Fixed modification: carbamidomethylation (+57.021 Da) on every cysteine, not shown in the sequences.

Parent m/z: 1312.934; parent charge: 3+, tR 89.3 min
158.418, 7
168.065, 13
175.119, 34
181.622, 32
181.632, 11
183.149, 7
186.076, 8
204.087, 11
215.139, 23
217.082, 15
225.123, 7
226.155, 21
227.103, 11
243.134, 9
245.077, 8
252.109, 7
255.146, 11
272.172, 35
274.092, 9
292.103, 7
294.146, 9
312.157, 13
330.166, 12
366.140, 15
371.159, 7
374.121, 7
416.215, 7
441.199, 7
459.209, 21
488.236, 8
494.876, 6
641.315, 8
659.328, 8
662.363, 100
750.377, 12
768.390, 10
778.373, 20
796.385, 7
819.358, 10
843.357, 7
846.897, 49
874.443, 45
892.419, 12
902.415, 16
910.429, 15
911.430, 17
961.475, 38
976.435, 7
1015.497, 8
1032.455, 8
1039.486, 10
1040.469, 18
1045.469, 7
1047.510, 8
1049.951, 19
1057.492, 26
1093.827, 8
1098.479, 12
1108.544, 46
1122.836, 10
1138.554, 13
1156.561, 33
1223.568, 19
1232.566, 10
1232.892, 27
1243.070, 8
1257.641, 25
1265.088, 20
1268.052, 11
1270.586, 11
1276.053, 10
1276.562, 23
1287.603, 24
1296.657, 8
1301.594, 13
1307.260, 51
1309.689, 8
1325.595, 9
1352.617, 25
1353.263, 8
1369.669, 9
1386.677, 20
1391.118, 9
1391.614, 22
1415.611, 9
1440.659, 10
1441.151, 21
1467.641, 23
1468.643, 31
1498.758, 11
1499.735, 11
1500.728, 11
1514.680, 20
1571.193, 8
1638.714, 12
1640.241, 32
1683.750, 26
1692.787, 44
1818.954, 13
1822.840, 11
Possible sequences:
1. EISELSHNFVMVNLEDEEEPKDEDFSPDGGYIPR	99%
Calculated mass: 3935.7684 Da
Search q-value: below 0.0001
Protein's organism: Cricetulus griseus
Neutral mass: 3935.780 Da
Fragment annotation:
175.119,y1
215.139,a2
217.082,internal SE
225.123,b2-H2O
226.155,internal PK
227.103,internal EP
243.134,b2
245.077,internal ED
252.109,internal HN
255.146,y2-NH3
272.172,y2
312.157,b3-H2O
330.166,b3
374.121,internal EDE
441.199,b4-H2O
459.209,b4
641.315,b6-H2O
659.328,b6
662.363,y6
768.390,a7
778.373,b7-H2O
796.385,b7
846.897,y15++
874.443,y8
892.419,b8-H2O
902.415,y16-H2O++
910.429,b8
911.430,b8 M+1
961.475,y9
1039.486,b9-H2O
1040.469,y18++
1057.492,b9
1108.544,y10
1138.554,b10-H2O
1156.561,b10
1223.568,y11
1270.586,b11-NH3
1276.053,y22++
1276.562,y22++ M+1
1287.603,b11
1307.260,precursor-NH3+++
1325.595,y23++
1352.617,y12
1386.677,b12
1391.118,y24++
1391.614,y24++ M+1
1440.659,y25++
1441.151,y25++ M+1
1467.641,y13
1468.643,y13 M+1
1500.728,b13
1571.193,y27++
1692.787,y15

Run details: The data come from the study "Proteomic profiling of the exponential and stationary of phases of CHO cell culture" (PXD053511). In terms of species, the sample is from Cricetulus griseus. Conditions of this sample: strain: CHO-K1GS (non-antibody producing); material: cell pellet; medium: CD FortiCHO with 4 mM L-glutamine; treatment: cycloheximide before harvest; dose: 100 µg/ml for 5 min; time: 96 h (exponential phase). Digestion protease: trypsin. For these measurements the instrument was Orbitrap Eclipse and fragmentation was done by HCD.